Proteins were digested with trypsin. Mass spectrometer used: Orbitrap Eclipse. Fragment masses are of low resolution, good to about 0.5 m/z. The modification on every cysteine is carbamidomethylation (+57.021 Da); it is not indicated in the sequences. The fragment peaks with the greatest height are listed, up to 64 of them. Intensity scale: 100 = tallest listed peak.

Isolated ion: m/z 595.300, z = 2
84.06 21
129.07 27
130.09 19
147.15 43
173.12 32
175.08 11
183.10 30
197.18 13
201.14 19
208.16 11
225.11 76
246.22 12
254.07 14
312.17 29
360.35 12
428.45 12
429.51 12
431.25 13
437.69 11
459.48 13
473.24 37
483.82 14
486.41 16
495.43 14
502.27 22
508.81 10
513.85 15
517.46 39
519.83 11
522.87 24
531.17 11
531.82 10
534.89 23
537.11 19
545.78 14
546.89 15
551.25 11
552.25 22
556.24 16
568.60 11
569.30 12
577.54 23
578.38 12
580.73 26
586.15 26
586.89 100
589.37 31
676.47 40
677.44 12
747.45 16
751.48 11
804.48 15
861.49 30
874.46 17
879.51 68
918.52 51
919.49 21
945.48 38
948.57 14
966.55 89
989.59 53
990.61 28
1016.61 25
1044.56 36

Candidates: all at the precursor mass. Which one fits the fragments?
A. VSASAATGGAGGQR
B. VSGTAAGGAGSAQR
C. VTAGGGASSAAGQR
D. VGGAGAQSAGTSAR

Answer: C
Matched b and y ion counts: 4 for A, 5 for B, 16 for C and 4 for D.

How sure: confident
Labelled peaks: 173.12 = a2+; 175.08 = y1+; 183.10 = b2-H2O+; 201.14 = b2+; 360.35 = y3+; 431.25 = y4+ or y10++; 495.43 = y12++; 502.27 = y5+; 589.37 = y6+; 676.47 = y7+; 677.44 = y7+ iso1; 747.45 = y8+; 804.48 = y9+; 861.49 = y10+; 918.52 = y11+; 919.49 = y11+ iso1; 989.59 = y12+; 990.61 = y12+ iso1